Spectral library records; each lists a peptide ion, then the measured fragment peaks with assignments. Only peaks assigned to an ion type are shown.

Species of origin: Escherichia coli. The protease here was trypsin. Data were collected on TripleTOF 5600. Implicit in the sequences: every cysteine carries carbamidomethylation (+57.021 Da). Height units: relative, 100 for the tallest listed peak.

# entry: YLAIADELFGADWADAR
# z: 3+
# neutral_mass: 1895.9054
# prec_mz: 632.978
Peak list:
120.081  26 imm. F
159.093  10 imm. W
205.100  14 internal FG
246.158  50 y(2)
249.160  31 a(2)
277.152  19 b(2)
348.194  21 b(3)
361.178  17 y(3)
391.164  11 internal FGAD
414.210  8 y(4)-H2O
429.202  12 internal IADE
432.223  36 y(4)
505.234  10 internal DELF
618.301  43 y(5)
647.347  12 b(6)
733.333  53 y(6)
776.395  24 b(7)
804.371  29 y(7)
861.381  100 y(8)
889.482  33 b(8)
1008.467  51 y(9)
END
How sure: confident

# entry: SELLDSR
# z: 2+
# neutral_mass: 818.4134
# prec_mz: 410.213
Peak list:
217.079  48 b(2)
262.147  32 y(2)
302.176  3 y(5)++
330.167  14 b(3)
377.178  26 y(3)
443.246  4 b(4)
490.264  48 y(4)
603.351  100 y(5)
714.374  4 y(6)-H2O
732.381  4 y(6)
END
How sure: confident

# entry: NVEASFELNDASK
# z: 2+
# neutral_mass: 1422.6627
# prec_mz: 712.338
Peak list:
186.125  92 a(2)
343.166  75 b(3)
414.191  25 b(4)
420.212  17 y(4)
483.223  17 b(5)-H2O
534.246  19 y(5)
541.272  17 y(10)++
605.789  19 y(11)++
647.340  67 y(6)
776.375  67 y(7)
777.330  17 b(7)
890.411  17 b(8)
923.440  69 y(8)
993.456  19 y(9)-NH3
1081.526  100 y(10)
1192.562  42 y(11)-H2O
1193.545  25 y(11)-NH3
1210.564  100 y(11)
END
How sure: confident